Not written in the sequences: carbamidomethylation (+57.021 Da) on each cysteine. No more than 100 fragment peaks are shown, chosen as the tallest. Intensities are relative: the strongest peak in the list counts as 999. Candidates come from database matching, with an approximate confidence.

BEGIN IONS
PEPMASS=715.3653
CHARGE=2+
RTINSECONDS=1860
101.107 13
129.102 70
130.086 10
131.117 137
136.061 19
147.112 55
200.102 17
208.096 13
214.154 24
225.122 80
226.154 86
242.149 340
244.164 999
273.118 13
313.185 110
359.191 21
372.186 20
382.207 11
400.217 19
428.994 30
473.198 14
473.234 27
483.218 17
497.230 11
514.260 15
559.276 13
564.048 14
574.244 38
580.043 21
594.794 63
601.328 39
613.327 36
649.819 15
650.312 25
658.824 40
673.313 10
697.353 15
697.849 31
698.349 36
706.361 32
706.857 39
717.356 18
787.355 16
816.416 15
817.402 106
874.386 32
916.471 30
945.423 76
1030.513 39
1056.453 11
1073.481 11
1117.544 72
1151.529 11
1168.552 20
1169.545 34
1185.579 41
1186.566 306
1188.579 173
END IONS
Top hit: LQASNVTN(deam)KNDPK 99%
Modified residues: deamidation on N8
Calculated monoisotopic mass: 1428.7209 Da
Error: -3.4 ppm
Matched intensity: 85%
Bond coverage: 11 of 12
Source protein: RNA-binding protein Raly (RALY, Q9UKM9)
Location: 5-17
Organism: Homo sapiens
Peak annotations:
147.112 → y1 +K
244.164 → y2 +P
359.191 → y3 +D
473.234 → y4 +N
601.328 → y5 +K
817.402 → y7 +TN(deam)
916.471 → y8 +V
1030.513 → y9 +N
1117.544 → y10 +S
559.276 → y10^2
1188.579 → y11 +A
594.794 → y11^2
658.824 → y12^2 +Q
242.149 → b2 +LQ
313.185 → b3 +A
400.217 → b4 +S
514.260 → b5 +N
613.327 → b6 +V
1186.566 → b11
129.102 → y1-H2O
130.086 → y1-NH3
226.154 → y2-H2O
698.349 → y6-H2O
649.819 → y12-H2O^2
650.312 → y12-NH3^2
225.122 → b2-NH3
382.207 → b4-H2O
497.230 → b5-NH3
697.353 → b7-NH3
1168.552 → b11-H2O
1169.545 → b11-NH3
214.154 → a2
706.361 → parent-H2O^2
706.857 → parent-NH3^2
200.102 → int. QA
273.118 → int. ASN
372.186 → int. ASNV
473.198 → int. N(deam)KND
101.107 → immonium K

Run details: Organism: Homo sapiens. Proteins were subjected to digestion with trypsin. Fragmentation: HCD.